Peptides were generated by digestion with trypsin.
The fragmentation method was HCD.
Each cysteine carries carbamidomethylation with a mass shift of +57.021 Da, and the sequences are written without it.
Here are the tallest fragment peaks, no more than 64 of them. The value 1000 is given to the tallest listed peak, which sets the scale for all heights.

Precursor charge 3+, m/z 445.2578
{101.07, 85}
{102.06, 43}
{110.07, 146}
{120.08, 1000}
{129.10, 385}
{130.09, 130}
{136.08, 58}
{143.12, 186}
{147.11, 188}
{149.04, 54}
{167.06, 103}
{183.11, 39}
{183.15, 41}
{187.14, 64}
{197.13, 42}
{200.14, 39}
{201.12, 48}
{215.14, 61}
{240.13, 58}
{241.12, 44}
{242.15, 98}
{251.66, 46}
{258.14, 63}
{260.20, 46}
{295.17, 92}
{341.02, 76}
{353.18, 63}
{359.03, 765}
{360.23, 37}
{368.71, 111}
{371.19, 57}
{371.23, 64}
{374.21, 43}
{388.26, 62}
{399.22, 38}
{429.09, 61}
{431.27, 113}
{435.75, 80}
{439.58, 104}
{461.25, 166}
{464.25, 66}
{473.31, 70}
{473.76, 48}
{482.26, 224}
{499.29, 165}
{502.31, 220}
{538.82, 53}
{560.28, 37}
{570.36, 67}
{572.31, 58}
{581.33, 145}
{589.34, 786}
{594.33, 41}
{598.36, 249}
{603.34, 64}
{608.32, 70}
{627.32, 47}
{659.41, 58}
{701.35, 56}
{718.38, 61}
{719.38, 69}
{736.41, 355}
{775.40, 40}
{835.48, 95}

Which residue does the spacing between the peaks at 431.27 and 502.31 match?
A residue mass of 71.04, that of alanine (A), matches the observed gap of 71.04.

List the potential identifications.
KELQVFSAQRK - 99%

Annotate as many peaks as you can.
101.07 [immonium Q], 102.06 [immonium E], 120.08 [immonium F], 129.10 [y1-H2O], 130.09 [y1-NH3], 147.11 [y1], 240.13 [b2-H2O], 241.12 [b2-NH3], 242.15 [internal LQ], 251.66 [y4++], 258.14 [b2], 295.17 [y5++], 368.71 [y6++], 371.23 [b3], 431.27 [y3], 439.58 [precursor-NH3+++], 473.76 [y8-NH3++], 482.26 [b4-NH3], 499.29 [b4], 502.31 [y4], 538.82 [y9++], 570.36 [a5], 572.31 [y5-NH3], 581.33 [b5-NH3], 589.34 [y5], 594.33 [b10++], 598.36 [b5], 603.34 [y10++], 719.38 [y6-NH3], 736.41 [y6], 835.48 [y7]

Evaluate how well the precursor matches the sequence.
Theoretical m/z = 445.2577, thus error = +0.1 ppm.